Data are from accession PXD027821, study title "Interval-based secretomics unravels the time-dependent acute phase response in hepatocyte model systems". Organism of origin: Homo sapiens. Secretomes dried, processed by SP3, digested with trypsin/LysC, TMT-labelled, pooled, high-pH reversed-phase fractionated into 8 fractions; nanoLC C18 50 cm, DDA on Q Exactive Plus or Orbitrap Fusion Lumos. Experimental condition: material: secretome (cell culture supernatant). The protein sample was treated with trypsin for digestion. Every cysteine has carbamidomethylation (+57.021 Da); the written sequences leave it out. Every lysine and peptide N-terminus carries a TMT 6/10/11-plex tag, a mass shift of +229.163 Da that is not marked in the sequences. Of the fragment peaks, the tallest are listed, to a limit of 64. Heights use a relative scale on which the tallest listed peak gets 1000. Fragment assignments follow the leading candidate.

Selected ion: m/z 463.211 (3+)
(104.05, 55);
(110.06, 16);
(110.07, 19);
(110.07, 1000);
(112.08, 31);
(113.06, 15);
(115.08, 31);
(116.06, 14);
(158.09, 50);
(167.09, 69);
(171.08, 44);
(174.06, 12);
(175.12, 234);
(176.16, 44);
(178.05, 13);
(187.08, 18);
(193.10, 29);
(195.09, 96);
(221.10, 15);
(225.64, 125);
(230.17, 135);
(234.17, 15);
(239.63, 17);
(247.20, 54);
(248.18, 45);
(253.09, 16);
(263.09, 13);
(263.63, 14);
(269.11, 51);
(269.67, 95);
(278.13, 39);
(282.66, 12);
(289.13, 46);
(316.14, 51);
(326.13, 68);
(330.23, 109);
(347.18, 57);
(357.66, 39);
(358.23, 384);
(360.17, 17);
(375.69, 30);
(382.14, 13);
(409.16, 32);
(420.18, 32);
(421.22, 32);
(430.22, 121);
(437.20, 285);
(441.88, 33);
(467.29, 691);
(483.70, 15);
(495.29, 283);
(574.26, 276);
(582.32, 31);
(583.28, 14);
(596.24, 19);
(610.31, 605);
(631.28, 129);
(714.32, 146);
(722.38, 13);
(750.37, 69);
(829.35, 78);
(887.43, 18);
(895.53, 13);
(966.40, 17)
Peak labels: y(1) at 175.12, y(3) at 437.20, y(4) at 574.26, y(5) at 631.28, y(5)++ at 316.14, b(1) at 358.23, b(2) at 495.29, b(3) at 610.31, y(1)-NH3 at 158.09, y(2)-NH3 at 289.13, y(3)-NH3 at 420.18, y(6)-CH4SO at 714.32, y(7)-CH4SO at 829.35, y(8)-CH4SO at 966.40, b(2)-NH3++ at 239.63, b(5)-CH4SO at 750.37, b(6)-CH4SO at 887.43, a(1) at 330.23, a(2) at 467.29, a(3) at 582.32, p-CH4SO+++ at 441.88, int. GH-CO at 167.09, int. GH at 195.09, int. HD at 253.09, int. MM at 263.09, int. HM at 269.11, int. GHM at 326.13, imm M at 104.05, imm H at 110.07, intact tag at 230.17
Top hit: QHDM(+15.99)GHMMR (0.99)
Modifications: oxidation on M4; Chemical formula: C52[13C]4H91N18[15N]O16S3; Share of listed intensity explained: 66%; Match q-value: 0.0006; Protein: Fibronectin (FN1, P02751); Protein positions: 487-495; Species: Homo sapiens; Neutral mass: 1386.611 Da; Residues whose order the peaks leave open: none